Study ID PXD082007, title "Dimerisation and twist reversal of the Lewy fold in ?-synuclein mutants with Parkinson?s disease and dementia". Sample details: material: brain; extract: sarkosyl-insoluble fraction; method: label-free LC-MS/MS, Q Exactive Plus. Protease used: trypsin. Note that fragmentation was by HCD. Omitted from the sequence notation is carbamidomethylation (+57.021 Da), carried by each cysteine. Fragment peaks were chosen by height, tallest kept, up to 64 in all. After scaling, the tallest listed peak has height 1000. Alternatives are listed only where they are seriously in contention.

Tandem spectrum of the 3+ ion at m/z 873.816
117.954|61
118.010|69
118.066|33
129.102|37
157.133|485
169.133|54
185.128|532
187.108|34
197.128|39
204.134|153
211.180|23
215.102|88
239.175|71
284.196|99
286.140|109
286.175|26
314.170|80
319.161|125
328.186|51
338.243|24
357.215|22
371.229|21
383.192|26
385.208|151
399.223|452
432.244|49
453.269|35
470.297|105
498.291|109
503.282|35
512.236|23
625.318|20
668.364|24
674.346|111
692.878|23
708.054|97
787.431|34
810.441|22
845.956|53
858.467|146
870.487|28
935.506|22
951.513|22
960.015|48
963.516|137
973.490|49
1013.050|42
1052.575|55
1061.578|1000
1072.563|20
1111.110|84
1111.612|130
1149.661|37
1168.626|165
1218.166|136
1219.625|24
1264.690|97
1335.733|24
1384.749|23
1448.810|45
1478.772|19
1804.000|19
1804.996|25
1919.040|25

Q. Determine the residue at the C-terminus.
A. Lysine (K).

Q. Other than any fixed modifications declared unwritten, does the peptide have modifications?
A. No, none.

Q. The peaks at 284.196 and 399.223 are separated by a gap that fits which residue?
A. The peaks are 115.027 apart, matching aspartate (D) with residue mass 115.027.

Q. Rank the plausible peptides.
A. AIVDVPVGEELLGRVVDALGNAIDGK
How sure: almost certain
Next best: none

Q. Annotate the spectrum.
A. 1061.578 -> y21 2+; 185.128 -> b2; 157.133 -> a2; 399.223 -> b4; 1168.626 -> y23 2+; 204.134 -> y2; 385.208 -> VVDA internal; 858.467 -> y9; 963.516 -> y19 2+; 1218.166 -> y24 2+; 1111.612 -> y22 2+ 13C; 319.161 -> y3; 674.346 -> y7; 286.140 -> VGE internal; 498.291 -> b5; 470.297 -> a5; 284.196 -> b3; 215.102 -> VD internal; 1111.110 -> y22 2+; 314.170 -> VDV internal; 1052.575 -> y21-H2O 2+; 169.133 -> VP-CO internal; 328.186 -> IVD internal; 973.490 -> y10; 432.244 -> y4; 1448.810 -> b14; 1013.050 -> y20 2+; 197.128 -> VP internal; 129.102 -> y1-H2O; 503.282 -> y5; 187.108 -> y2-NH3; 787.431 -> y8; 870.487 -> y17 2+; 383.192 -> PVGE internal; 692.878 -> y14 2+; 512.236 -> PVGEE internal; 1384.749 -> y14; 371.229 -> a4; 625.318 -> PVGEEL internal; 1072.563 -> y11

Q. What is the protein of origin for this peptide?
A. ATP synthase F(1) complex subunit alpha, mitochondrial (ATP5F1A, P25705), residues 136 to 161.

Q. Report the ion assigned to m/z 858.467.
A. The peak at m/z 858.467 is the ion y9, which here means the last 9 residues (ALGNAIDGK), charge 1+.

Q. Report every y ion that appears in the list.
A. y2, y3, y4, y5, y7, y8, y9, y10, y11, y14, y17, y19, y20, y21, y22, y23 and y24.

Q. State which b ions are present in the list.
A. b2, b3, b4, b5 and b14.